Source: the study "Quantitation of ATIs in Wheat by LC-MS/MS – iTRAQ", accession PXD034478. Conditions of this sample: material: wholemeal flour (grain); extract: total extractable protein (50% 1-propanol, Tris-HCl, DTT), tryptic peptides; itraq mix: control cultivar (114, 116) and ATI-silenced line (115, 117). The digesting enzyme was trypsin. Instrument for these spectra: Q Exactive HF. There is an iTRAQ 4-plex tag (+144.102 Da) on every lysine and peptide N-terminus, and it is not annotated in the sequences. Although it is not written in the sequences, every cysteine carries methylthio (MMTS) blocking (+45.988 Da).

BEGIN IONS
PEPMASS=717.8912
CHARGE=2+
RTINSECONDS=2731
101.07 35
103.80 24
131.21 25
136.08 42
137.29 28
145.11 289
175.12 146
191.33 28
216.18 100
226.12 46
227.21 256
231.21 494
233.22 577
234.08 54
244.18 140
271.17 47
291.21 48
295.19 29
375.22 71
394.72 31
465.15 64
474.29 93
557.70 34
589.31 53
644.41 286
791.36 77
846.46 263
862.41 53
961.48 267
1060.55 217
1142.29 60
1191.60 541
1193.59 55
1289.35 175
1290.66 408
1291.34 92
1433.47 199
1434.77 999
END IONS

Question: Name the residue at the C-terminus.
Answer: Arginine (R).

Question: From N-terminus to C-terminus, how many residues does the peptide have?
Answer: A total of 12 residues.

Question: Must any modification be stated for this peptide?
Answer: No, nothing to report.

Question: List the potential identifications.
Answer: VMVDSDAVSVLR [0.99]

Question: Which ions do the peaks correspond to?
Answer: {"y1+": 175.12, "y6+": 644.41, "y8+": 846.46, "y10+": 1060.55, "y11+": 1191.60, "b1+": 244.18, "b2+": 375.22, "b3+": 474.29, "b4+": 589.31, "b6+": 791.36, "b7+": 862.41, "b8+": 961.48, "y2-NH3+": 271.17, "a1+": 216.18, "parent+": 1434.77, "tag ion": 145.11}

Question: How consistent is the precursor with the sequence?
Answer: The calculated m/z is 717.8908, so the error is +0.6 ppm.